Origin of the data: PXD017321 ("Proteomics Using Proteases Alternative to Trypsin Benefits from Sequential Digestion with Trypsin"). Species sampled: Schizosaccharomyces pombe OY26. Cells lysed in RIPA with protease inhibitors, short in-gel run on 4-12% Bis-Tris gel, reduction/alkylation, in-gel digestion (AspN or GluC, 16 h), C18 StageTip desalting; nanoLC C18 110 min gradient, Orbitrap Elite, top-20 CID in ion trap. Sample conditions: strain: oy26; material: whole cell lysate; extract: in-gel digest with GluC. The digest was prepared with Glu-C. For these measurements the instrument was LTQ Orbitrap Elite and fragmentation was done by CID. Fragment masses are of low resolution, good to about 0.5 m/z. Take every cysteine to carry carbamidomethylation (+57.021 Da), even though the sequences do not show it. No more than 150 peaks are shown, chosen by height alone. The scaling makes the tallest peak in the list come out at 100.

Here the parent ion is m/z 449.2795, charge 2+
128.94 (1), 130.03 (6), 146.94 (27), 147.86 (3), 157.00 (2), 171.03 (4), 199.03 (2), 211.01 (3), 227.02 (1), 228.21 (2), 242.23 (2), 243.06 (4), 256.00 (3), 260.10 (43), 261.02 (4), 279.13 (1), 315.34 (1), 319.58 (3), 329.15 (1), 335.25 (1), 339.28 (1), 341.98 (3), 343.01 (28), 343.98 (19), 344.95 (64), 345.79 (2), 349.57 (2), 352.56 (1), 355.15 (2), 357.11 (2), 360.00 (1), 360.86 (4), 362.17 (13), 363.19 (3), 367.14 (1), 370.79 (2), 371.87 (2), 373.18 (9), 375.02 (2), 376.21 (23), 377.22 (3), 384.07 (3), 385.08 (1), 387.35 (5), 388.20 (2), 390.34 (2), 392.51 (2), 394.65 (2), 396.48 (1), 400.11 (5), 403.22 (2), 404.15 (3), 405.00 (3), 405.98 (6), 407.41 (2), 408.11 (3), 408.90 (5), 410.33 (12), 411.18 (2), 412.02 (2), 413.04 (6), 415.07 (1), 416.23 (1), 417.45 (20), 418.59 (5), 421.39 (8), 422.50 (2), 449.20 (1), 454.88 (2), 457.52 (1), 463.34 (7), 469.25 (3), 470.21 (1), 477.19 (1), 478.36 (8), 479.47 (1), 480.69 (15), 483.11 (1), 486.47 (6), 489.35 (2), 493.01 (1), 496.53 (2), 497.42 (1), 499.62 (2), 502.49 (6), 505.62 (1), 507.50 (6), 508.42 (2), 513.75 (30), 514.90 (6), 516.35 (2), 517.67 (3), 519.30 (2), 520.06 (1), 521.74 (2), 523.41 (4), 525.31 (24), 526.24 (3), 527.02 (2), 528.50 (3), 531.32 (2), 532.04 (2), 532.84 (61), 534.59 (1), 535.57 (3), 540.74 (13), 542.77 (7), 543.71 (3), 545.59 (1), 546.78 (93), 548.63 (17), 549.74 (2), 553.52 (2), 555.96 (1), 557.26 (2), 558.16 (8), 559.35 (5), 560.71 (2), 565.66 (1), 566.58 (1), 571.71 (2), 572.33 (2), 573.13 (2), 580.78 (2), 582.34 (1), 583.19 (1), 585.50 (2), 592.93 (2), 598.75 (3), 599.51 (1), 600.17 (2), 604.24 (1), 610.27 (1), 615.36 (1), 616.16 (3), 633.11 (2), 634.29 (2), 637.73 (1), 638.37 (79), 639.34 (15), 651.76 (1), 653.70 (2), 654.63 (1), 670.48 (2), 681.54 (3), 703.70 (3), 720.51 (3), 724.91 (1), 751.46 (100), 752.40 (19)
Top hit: ARSPIILQ
How sure: 99%
Cleavages seen: 3 of 7
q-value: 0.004
Protein: Fructose-bisphosphate aldolase (fba1, P36580)
Organism: Schizosaccharomyces pombe
Precursor neutral mass: 896.544 Da
Peptide ends: one end was not made by the enzyme
Fragment matches: {"130.03": "y1-NH3", "146.94": "y1", "211.01": "b2-NH3", "243.06": "y2-NH3", "260.10": "y2", "373.18": "y3", "376.21": "b7^2", "469.25": "y4-NH3", "470.21": "y4-NH3 13C", "525.31": "b5", "526.24": "b5 13C", "638.37": "b6", "639.34": "b6 13C", "751.46": "b7", "752.40": "b7 13C"}